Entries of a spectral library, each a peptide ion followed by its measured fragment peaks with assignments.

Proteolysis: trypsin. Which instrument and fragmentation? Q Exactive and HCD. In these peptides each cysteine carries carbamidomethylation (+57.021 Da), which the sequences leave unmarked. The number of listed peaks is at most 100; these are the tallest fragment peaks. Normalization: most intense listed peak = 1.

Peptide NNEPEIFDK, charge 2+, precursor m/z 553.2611
(83.1542, 0.04)
(84.0447, 0.11) = E-H2O immonium
(84.0812, 0.24) = K-NH3 immonium
(86.0968, 0.38) = L/I immonium
(87.0556, 0.55) = a1
(88.0396, 0.48) = D immonium
(91.9259, 0.04)
(98.0239, 0.05)
(101.0712, 0.03)
(102.0551, 0.29) = E immonium
(110.0713, 0.04)
(113.0346, 0.04)
(115.0502, 0.03)
(120.0806, 0.14) = F immonium
(124.0392, 0.04)
(125.0344, 0.03)
(129.1021, 0.39) = y1-H2O
(130.0498, 0.04)
(130.0861, 0.20) = y1-NH3
(136.0754, 0.03)
(142.0608, 0.09)
(143.1176, 0.29)
(145.0969, 0.04)
(147.1125, 0.46) = y1
(167.0447, 0.13)
(170.0556, 0.09)
(171.1124, 0.08)
(173.0919, 0.03)
(175.1184, 0.03)
(184.0713, 0.49)
(185.0553, 0.03)
(194.0555, 0.03)
(195.0396, 0.31)
(197.1279, 0.04)
(199.0708, 0.04)
(199.1071, 0.11) = int. EP-CO
(201.0977, 0.14) = a2
(209.0916, 0.07) = int. EP-H2O
(211.0822, 0.05) = b2-H2O
(212.0661, 0.76) = b2-NH3
(213.0503, 0.04)
(215.1385, 0.06) = int. EI-CO
(216.0972, 0.09) = int. NE-CO
(226.0817, 0.08) = int. NE-H2O
(226.1182, 0.06)
(227.1021, 0.48) = int. EP
(229.0926, 1.00) = b2
(230.0766, 0.03)
(243.1338, 0.05) = int. EI
(244.0920, 0.08) = int. NE
(244.1283, 0.08) = y2-H2O
(250.0817, 0.03)
(254.0762, 0.05)
(262.1391, 0.43) = y2
(263.1023, 0.04) = int. FD
(278.0770, 0.03)
(279.0971, 0.03)
(281.0872, 0.03)
(282.0715, 0.07)
(296.0868, 0.12)
(299.0973, 0.04)
(306.0713, 0.09)
(312.1914, 0.03)
(313.1139, 0.04)
(323.0982, 0.07)
(324.0819, 0.30)
(330.1403, 0.03) = a3
(338.1336, 0.14)
(340.1242, 0.03) = b3-H2O
(340.1858, 0.32) = int. PEI
(341.1083, 0.24) = b3-NH3
(351.1290, 0.03)
(358.1347, 0.28) = b3
(365.6904, 0.05) = y6-H2O++
(374.1690, 0.05)
(374.6965, 0.18) = y6++
(376.1864, 0.03) = int. IFD
(391.1970, 0.04) = y3-H2O
(393.1403, 0.04)
(398.2060, 0.03)
(409.2070, 0.62) = y3
(423.2224, 0.10)
(451.2176, 0.05)
(459.2593, 0.07)
(478.2299, 0.05)
(487.2543, 0.08) = int. PEIF
(518.2233, 0.03)
(522.2912, 0.32) = y4
(602.2809, 0.16) = int. PEIFD
(633.3218, 0.13) = y5-H2O
(651.3331, 0.15) = y5
(712.3653, 0.04)
(730.3729, 0.05) = y6-H2O
(748.3853, 1.00) = y6
(859.4178, 0.16) = y7-H2O
(877.4272, 0.10) = y7
(934.4554, 0.05)
(974.4430, 0.03) = y8-NH3
(984.4261, 0.06)
(1001.4567, 0.05)
ID confidence: 99%

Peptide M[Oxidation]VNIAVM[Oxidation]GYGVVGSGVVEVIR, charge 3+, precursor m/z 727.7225
(155.1179, 0.04)
(157.0972, 0.04) = int. GV
(157.1336, 0.02) = int. IA-CO
(169.1336, 0.03)
(171.1129, 0.02) = int. AV
(171.1492, 0.04) = int. VV-CO
(175.1190, 0.15) = y1
(183.1129, 0.04) = b2-CH4SO
(183.1493, 0.03)
(185.1285, 0.04) = int. IA
(185.1649, 0.02)
(193.0973, 0.08) = int. GY-CO
(197.1285, 0.02)
(199.1441, 0.02) = int. VV
(200.1394, 0.03) = int. NI-CO
(201.1234, 0.05) = int. VE-CO
(205.0643, 0.05) = int. M[Oxidation]G
(211.1442, 0.05)
(215.1390, 0.03)
(219.1162, 0.15) = a2
(221.0921, 0.05) = int. GY
(226.1185, 0.02) = int. VGS-H2O
(228.1343, 0.04) = int. NI
(229.1184, 0.05) = int. VE
(244.0930, 0.02)
(244.1290, 0.03) = int. VGS
(247.1111, 0.16) = b2
(256.1655, 0.02) = int. GVV
(260.1969, 0.06)
(271.1765, 0.03) = y2-NH3
(273.1552, 0.03)
(278.1135, 0.06) = int. GYG
(283.1406, 0.02)
(288.2032, 0.06) = y2
(299.1714, 0.04) = int. NIA
(301.1505, 0.04) = int. VGSG
(318.1484, 0.03) = int. AVM[Oxidation]
(340.1327, 0.04)
(349.1872, 0.02)
(361.1539, 0.11) = b3
(368.1274, 0.03) = int. M[Oxidation]GY
(372.2240, 0.03)
(382.2081, 0.02)
(387.2715, 0.09) = y3
(388.2316, 0.03)
(396.1934, 0.08)
(398.2393, 0.02) = int. VNIA
(400.2192, 0.02)
(410.2397, 0.02) = b4-CH4SO
(411.1912, 0.03)
(424.7041, 0.05)
(425.1493, 0.04) = int. M[Oxidation]GYG
(426.2354, 0.02)
(446.2430, 0.06) = a4
(449.2615, 0.02) = y9-H2O++
(474.2383, 0.13) = b4
(481.2772, 0.02) = b5-CH4SO
(487.2993, 0.03)
(492.2388, 0.06)
(496.2224, 0.02)
(498.7959, 0.02) = y10-H2O++
(499.2922, 0.02) = y4-NH3
(500.2533, 0.02)
(506.2362, 0.03)
(516.3163, 0.12) = y4
(524.2180, 0.03)
(528.2490, 0.03) = b5-NH3
(534.7470, 0.08)
(545.2757, 0.13) = b5
(580.3456, 0.02) = b6-CH4SO
(586.3678, 0.04)
(599.3195, 0.03)
(615.3827, 0.24) = y5
(627.3181, 0.02) = b6-NH3
(628.3272, 0.03)
(644.3438, 0.15) = b6
(714.4512, 0.09) = y6
(771.4721, 0.24) = y7
(784.4012, 0.02) = b8-CH4SO
(791.3787, 0.08) = b7
(844.4534, 0.04)
(847.4831, 0.02)
(848.4007, 0.13) = b8
(858.5038, 0.23) = y8
(897.5157, 0.06) = y9-H2O
(915.5258, 1.00) = y9
(957.5381, 0.04)
(996.5848, 0.04) = y10-H2O
(1004.4866, 0.04) = b10-CH4SO
(1011.4641, 0.05) = b9
(1014.5947, 0.49) = y10
(1037.5295, 0.02)
(1051.4618, 0.03) = b10-NH3
(1068.4863, 0.16) = b10
(1086.6221, 0.03)
(1113.6650, 0.04) = y11
(1167.5526, 0.05) = b11
(1170.6840, 0.14) = y12
(1173.6455, 0.05)
(1390.7715, 0.02) = y14
ID confidence: 99%